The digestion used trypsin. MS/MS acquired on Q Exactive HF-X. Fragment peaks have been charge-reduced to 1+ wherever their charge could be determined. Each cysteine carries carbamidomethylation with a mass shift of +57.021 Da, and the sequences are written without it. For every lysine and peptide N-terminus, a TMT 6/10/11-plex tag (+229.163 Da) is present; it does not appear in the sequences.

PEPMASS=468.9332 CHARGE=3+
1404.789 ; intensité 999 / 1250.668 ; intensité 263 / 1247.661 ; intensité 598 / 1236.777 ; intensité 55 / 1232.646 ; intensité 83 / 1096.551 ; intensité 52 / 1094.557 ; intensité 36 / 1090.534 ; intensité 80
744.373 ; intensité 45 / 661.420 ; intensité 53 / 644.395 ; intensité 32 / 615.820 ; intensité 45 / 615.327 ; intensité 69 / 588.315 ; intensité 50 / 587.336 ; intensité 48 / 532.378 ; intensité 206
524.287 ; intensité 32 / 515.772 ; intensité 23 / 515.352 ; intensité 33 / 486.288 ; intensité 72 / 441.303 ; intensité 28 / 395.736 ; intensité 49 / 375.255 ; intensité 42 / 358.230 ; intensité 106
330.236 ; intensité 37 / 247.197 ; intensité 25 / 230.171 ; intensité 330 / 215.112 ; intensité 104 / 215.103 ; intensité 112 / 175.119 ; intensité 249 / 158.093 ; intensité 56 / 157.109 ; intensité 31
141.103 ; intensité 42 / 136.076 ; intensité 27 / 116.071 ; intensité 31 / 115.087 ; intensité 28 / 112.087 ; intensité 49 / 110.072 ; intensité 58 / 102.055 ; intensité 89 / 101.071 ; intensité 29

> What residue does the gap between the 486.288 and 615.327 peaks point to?
The distance between the peaks is 129.039, which fits the residue mass of glutamate (E), 129.043.

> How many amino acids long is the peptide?
A total of 7 residues.

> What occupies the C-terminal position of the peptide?
Arginine, i.e. R.

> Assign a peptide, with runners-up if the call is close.
QQEEEKR - 95%

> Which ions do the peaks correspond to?
* 101.071 = imm. Q
* 102.055 = imm. E
* 112.087 = imm. R-17
* 157.109 = y1-18
* 158.093 = y1-17
* 175.119 = y1
* 230.171 = whole tag
* 330.236 = a1
* 358.230 = b1
* 395.736 = y4^2+
* 486.288 = b2
* 515.352 = y2-17
* 515.772 = y6-17^2+
* 524.287 = y6^2+
* 532.378 = y2
* 587.336 = a3
* 615.327 = b3
* 644.395 = y3-17
* 661.420 = y3
* 744.373 = b4
* 1404.789 = precursor